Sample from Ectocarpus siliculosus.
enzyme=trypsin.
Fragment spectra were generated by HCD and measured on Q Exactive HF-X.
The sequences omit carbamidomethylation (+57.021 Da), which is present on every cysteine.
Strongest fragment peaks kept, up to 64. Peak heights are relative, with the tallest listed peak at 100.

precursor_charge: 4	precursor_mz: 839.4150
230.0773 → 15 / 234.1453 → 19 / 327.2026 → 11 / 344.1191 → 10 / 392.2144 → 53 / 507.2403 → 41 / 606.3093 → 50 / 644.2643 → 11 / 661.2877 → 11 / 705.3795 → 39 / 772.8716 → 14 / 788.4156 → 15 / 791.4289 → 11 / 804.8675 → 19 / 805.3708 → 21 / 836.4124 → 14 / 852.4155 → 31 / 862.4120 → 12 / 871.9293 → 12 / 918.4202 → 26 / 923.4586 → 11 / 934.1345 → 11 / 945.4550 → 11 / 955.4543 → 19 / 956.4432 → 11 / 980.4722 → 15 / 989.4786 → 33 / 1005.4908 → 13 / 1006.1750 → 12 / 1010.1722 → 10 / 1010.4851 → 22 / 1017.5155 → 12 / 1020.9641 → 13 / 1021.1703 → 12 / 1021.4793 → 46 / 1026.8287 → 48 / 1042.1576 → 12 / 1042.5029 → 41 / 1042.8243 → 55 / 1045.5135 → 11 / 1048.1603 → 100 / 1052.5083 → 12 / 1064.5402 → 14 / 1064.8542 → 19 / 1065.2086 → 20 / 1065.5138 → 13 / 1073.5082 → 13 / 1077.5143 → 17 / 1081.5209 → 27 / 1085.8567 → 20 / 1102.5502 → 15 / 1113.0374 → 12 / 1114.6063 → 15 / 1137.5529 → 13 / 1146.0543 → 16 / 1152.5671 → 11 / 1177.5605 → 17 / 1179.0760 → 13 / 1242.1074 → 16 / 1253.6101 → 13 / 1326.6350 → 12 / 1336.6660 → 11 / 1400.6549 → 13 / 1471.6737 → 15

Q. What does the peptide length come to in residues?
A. 31 amino acid residues.

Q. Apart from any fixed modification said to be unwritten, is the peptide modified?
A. Yes. Modification entry: oxidation on M19 and oxidation on M24.

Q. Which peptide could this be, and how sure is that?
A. VINDNFGIKEALMTTVHAM(ox)TATQM(ox)VVDGTSK (99%)

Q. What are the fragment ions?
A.
  230.08 int ND
  234.15 y2
  327.20 b3
  344.12 int NDN
  392.21 y4
  507.24 y5
  606.31 y6
  705.38 y7
  772.87 y15-CH4SO++
  788.42 y8-CH4SO
  804.87 y15++
  805.37 y15++ 13C
  852.42 y8
  923.46 y18-CH4SO++
  955.45 y18++
  980.47 y9
  1017.52 y10-CH4SO
  1020.96 y19++
  1042.50 b19-H2O++
  1045.51 y20-CH4SO++
  1048.16 y29+++
  1077.51 y20++
  1081.52 y10
  1085.86 y30+++
  1113.04 y21++
  1137.55 b21++
  1152.57 y11
  1177.56 y22++
  1179.08 b22-H2O++
  1253.61 y12
  1400.65 y13
  1471.67 y14